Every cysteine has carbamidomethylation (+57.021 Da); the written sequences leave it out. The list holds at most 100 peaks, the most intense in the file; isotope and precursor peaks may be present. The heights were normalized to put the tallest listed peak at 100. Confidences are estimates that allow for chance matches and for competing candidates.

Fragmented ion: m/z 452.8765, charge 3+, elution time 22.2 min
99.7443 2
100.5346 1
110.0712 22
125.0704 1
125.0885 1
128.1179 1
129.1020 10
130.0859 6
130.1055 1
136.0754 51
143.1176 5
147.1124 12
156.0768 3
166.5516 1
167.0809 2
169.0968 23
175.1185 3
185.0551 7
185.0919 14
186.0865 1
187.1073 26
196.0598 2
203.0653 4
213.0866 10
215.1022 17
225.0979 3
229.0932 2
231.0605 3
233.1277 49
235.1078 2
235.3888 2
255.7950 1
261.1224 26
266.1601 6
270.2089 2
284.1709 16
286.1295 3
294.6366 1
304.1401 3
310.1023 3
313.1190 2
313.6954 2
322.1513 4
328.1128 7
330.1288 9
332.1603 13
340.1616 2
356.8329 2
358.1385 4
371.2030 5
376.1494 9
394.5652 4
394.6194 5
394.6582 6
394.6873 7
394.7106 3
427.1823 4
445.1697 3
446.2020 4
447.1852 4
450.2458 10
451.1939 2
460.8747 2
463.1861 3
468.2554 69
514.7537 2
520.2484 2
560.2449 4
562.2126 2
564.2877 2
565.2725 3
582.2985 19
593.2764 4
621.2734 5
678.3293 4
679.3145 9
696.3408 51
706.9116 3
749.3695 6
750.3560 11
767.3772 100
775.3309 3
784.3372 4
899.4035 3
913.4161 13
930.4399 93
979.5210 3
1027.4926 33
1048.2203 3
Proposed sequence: VDDPYANNPSHK
Match probability: 0.99
Molecular formula: C58H85N17O21; Calculated mass: 1355.6106 Da; Intensity explained: 85%; Bond coverage: 10 of 11; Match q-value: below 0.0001
Peak labels:
* 147.1124 = y1
* 284.1709 = y2
* 371.2030 = y3
* 468.2554 = y4
* 582.2985 = y5
* 696.3408 = y6
* 767.3772 = y7
* 930.4399 = y8
* 1027.4926 = y9
* 215.1022 = b2
* 330.1288 = b3
* 427.1823 = b4
* 775.3309 = b7
* 129.1020 = y1-H2O
* 130.0859 = y1-NH3
* 266.1601 = y2-H2O
* 450.2458 = y4-H2O
* 564.2877 = y5-H2O
* 565.2725 = y5-NH3
* 678.3293 = y6-H2O
* 679.3145 = y6-NH3
* 340.1616 = y6-NH3++
* 749.3695 = y7-H2O
* 750.3560 = y7-NH3
* 913.4161 = y8-NH3
* 187.1073 = a2
* 167.0809 = int(PS-H2O)
* 185.0919 = int(PS)
* 186.0865 = int(AN)
* 203.0653 = int(DD-CO)
* 213.0866 = int(DP)
* 225.0979 = int(SH)
* 229.0932 = int(NN)
* 231.0605 = int(DD)
* 233.1277 = int(PY-CO)
* 235.1078 = int(YA)
* 261.1224 = int(PY)
* 304.1401 = int(PSH-H2O)
* 322.1513 = int(PSH)
* 328.1128 = int(DDP)
* 332.1603 = int(PYA)
* 376.1494 = int(DPY)
* 446.2020 = int(PYAN)
* 447.1852 = int(DPYA)
* 560.2449 = int(PYANN)
* 110.0712 = H immonium
* 136.0754 = Y immonium
* 130.1055 = y1-H2O iso1

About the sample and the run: Organism: Schistosoma mansoni. Recorded for this sample: material: esophageal fragment of adult worm; time: adult, 45 days after mouse infection. Proteolysis was carried out with trypsin. Which instrument? Q Exactive HF.